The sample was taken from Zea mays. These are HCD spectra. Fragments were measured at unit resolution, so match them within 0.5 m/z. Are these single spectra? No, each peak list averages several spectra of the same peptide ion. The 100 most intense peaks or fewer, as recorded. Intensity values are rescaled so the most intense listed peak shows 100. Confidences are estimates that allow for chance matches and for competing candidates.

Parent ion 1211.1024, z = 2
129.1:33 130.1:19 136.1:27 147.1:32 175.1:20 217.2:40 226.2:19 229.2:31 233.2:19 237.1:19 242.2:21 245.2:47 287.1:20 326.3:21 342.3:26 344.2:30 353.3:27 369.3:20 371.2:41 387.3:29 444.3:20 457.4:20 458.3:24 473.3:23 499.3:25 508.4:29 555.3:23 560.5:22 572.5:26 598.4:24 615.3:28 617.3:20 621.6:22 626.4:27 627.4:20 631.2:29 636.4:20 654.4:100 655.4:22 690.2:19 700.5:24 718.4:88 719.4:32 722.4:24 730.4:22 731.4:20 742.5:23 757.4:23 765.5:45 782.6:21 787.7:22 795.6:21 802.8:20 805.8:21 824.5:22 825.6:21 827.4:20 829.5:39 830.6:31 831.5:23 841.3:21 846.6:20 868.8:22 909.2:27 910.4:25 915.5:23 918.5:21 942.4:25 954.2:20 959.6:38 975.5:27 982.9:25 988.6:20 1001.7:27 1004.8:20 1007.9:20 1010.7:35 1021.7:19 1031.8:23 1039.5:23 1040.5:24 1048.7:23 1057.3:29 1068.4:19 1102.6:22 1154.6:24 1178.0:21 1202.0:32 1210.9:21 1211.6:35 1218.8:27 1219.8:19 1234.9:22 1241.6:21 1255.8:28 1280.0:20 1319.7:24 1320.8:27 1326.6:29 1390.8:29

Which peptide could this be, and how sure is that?
PFVNGGASGMLATC(cam)VIQPIDM(ox)VK
Conf.: almost certain, 99%

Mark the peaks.
y1-H2O	129.1
y1	147.1
a2	217.2
y2-NH3	229.2
b2	245.2
b3-H2O	326.3
b3	344.2
b4	458.3
y4	508.4
b6-NH3	555.3
a7	615.3
b7-NH3	626.4
y6	718.4
y6 isotope	719.4
b8	730.4
y7 or y15++	846.6
b10	918.5
y18++	954.2
y8	959.6
y20++	1039.5
b12	1102.6
precursor-H2O++	1202.0
y11	1319.7
y12	1390.8

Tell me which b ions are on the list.
b2, b3, b4, b8, b10 and b12.